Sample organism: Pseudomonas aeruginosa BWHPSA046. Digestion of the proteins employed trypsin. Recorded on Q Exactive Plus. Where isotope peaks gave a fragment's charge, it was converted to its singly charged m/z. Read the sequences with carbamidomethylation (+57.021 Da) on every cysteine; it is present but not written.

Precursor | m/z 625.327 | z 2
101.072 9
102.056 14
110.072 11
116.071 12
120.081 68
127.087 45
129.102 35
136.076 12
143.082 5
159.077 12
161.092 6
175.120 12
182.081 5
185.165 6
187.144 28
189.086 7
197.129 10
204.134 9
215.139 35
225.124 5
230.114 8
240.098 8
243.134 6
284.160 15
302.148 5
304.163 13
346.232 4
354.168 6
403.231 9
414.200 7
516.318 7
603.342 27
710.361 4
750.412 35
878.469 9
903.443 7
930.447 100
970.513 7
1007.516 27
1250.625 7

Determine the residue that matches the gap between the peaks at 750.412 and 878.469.
Delta = 128.057; match: glutamine (Q) (residue mass 128.059).

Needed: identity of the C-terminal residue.
Arginine, written R.

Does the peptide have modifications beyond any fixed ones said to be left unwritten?
No.

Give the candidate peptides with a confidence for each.
EIEQFSIVER (firm)

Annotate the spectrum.
immonium Q: 101.072
a1: 102.056
immonium F: 120.081
y1: 175.120
a2: 215.139
b2-H2O: 225.124
b2: 243.134
y2: 304.163
b3-H2O: 354.168
y3: 403.231
y4: 516.318
y5: 603.342
y6: 750.412
y7: 878.469
y8: 1007.516

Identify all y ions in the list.
y1, y2, y3, y4, y5, y6, y7 and y8.

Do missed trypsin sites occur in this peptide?
No missed sites.